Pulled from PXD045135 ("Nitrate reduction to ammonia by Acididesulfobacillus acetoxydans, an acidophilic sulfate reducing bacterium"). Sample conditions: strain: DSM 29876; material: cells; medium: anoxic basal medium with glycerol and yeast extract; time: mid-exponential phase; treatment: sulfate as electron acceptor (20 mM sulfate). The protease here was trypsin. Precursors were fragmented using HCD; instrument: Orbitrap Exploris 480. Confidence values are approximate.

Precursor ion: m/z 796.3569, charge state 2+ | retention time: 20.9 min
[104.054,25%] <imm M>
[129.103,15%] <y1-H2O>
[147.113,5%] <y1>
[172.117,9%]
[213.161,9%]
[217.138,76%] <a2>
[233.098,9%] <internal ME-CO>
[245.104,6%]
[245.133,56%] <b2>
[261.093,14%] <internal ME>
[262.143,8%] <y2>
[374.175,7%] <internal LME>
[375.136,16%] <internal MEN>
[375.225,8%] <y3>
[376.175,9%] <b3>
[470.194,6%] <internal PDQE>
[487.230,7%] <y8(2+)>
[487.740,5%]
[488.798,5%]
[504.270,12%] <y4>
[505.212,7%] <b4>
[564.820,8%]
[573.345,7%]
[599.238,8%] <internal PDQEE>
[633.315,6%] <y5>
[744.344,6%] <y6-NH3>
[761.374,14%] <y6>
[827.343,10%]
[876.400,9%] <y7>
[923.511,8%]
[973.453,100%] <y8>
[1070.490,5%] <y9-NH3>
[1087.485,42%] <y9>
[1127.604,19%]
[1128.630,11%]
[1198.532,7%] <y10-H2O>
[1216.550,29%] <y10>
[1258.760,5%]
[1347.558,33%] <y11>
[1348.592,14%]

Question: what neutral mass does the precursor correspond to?
Result 1590.699 Da; calc: (m/z − 1.00728) × 2.

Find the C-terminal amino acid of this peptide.
Lysine, i.e. K.

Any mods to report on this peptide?
No reportable modification.

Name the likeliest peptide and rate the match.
{"MLMENPDQEELDK": "almost certain, 99%"}

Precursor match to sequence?
The m/z calculates to 796.3526, so the error is +5.5 ppm.

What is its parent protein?
DNA-directed RNA polymerase subunit omega (rpoZ, A0A8S0WHP3), residues 29 to 41.

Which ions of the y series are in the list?
y1, y2, y3, y4, y5, y6, y7, y8, y9, y10 and y11.

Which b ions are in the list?
b2, b3 and b4.